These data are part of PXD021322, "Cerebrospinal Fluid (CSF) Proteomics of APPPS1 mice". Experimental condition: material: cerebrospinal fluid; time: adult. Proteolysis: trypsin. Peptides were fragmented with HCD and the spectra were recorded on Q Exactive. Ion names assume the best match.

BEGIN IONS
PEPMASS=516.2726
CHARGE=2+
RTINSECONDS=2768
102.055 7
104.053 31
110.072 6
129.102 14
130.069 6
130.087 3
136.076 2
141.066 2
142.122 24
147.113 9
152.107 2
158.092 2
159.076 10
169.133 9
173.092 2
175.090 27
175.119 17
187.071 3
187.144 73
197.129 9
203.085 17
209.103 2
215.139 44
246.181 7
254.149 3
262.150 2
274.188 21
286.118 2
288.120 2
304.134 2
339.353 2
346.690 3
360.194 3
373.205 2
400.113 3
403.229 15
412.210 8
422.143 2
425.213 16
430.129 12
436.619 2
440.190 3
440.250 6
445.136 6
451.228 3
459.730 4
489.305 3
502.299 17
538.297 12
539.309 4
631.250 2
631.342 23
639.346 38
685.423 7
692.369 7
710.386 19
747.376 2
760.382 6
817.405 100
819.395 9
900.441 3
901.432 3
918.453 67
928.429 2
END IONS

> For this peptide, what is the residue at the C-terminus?
The residue is arginine (R).

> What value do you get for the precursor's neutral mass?
1030.531 Da, obtained as 2 × (m/z − 1.00728).

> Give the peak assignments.
175.119: y1
274.188: y2
403.229: y3
502.299: y4
631.342: y5
760.382: y6
817.405: y7
918.453: y8
459.730: y8++
215.139: b2
158.092: y1-NH3
900.441: y8-H2O
901.432: y8-NH3
197.129: b2-H2O
254.149: b3-H2O
187.144: a2
141.066: int(TG-H2O)
159.076: int(TG)
187.071: int(GE)
288.120: int(TGE)
102.055: immonium E

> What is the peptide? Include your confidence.
ITGEEVEVR (confidence 0.99)

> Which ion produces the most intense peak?
What appears at m/z 817.405 is y7, namely the last 7 residues (GEEVEVR), charge 1+.

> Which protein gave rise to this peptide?
Fibroblast growth factor receptor 1 (Fgfr1, P16092), residues 81 to 89.

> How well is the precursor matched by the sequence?
+1.1 ppm, based on a calculated m/z of 516.2720.